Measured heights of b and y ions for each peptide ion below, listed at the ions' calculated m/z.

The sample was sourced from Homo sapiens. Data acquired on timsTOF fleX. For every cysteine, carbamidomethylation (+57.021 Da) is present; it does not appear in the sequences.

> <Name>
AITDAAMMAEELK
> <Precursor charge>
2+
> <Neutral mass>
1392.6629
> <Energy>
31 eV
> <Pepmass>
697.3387
|| mass || abundance || annotation ||
|| 260.197 || 28.4 || y2 ||
|| 286.176 || 43.2 || b3 ||
|| 389.239 || 86.5 || y3 ||
|| 401.203 || 51.4 || b4 ||
|| 472.240 || 100.0 || b5 ||
|| 518.282 || 54.7 || y4 ||
|| 543.277 || 97.3 || b6 ||
|| 589.319 || 79.1 || y5 ||
|| 674.318 || 63.5 || b7 ||
|| 720.360 || 70.3 || y6 ||
|| 805.358 || 46.6 || b8 ||
|| 851.400 || 90.5 || y7 ||
|| 876.395 || 52.1 || b9 ||
|| 922.437 || 40.6 || y8 ||
|| 993.474 || 51.4 || y9 ||
|| 1005.438 || 33.8 || b10 ||
|| 1108.501 || 29.7 || y10 ||
|| 1134.481 || 30.4 || b11 ||
|| 1209.549 || 68.3 || y11 ||
|| 1247.565 || 14.2 || b12 ||

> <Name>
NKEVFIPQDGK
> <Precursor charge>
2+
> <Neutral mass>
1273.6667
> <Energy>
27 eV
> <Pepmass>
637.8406
|| mass || abundance || annotation ||
|| 471.256 || 93.8 || b4 ||
|| 544.273 || 52.3 || y5 ||
|| 657.357 || 84.6 || y6 ||
|| 731.409 || 72.3 || b6 ||
|| 804.425 || 84.6 || y7 ||
|| 828.461 || 100.0 || b7 ||
|| 1032.536 || 47.7 || y9 ||

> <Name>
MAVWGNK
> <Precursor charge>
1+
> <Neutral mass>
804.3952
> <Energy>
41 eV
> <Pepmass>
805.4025
|| mass || abundance || annotation ||
|| 261.156 || 58.4 || y2 ||
|| 302.153 || 70.8 || b3 ||
|| 318.177 || 86.5 || y3 ||
|| 504.257 || 21.4 || y4 ||
|| 545.254 || 93.3 || b5 ||
|| 603.325 || 100.0 || y5 ||
|| 659.297 || 61.8 || b6 ||